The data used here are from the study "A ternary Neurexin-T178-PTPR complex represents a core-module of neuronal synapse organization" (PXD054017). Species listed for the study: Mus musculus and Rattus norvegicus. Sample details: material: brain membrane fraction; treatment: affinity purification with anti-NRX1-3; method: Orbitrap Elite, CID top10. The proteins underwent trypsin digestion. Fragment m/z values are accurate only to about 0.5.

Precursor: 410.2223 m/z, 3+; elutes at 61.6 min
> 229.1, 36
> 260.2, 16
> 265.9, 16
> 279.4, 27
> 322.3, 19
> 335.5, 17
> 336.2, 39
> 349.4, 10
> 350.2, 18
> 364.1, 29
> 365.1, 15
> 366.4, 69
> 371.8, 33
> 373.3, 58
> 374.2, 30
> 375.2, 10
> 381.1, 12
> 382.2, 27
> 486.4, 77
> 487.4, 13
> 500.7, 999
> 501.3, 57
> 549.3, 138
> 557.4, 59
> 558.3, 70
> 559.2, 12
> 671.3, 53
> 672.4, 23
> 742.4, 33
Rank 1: VDSANALANGLIA
Est. probability: 65%
Observed mass: 1227.645 Da
Fragment ions: none